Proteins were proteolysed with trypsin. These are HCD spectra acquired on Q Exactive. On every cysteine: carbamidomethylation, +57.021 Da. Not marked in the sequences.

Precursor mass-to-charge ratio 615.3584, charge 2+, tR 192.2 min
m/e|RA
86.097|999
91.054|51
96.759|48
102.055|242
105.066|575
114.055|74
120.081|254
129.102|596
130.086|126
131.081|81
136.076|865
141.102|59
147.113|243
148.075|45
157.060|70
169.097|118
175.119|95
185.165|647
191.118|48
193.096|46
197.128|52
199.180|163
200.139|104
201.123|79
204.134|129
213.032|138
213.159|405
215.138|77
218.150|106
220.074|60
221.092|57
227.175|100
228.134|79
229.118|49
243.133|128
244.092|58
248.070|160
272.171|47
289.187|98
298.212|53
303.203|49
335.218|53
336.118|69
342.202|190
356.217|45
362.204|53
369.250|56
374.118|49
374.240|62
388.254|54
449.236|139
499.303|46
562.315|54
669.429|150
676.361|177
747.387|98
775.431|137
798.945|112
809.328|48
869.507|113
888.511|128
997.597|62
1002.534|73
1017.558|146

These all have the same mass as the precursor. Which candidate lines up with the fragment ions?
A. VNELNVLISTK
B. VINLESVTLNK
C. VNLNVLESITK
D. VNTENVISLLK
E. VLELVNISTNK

Which one? E, VLELVNISTNK.

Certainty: 0.99
Peak annotations: 86.097 is immonium L/I | 102.055 is immonium E | 129.102 is y1-18 | 130.086 is y1-17 | 147.113 is y1 | 185.165 is a2 | 213.159 is b2 | 342.202 is b3 | 356.217 is internal LEL | 362.204 is y3 | 449.236 is y4 | 562.315 is y5 | 676.361 is y6 | 775.431 is y7 | 888.511 is y8 | 1017.558 is y9
Probable co-eluting peptide: SCEEDLLKAEPALVAAK [z=3] - 218.150 is y2 | 248.070 is b2 | 289.187 is y3 | 388.254 is y4 | 669.429 is y7 | 869.507 is y9 | 997.597 is y10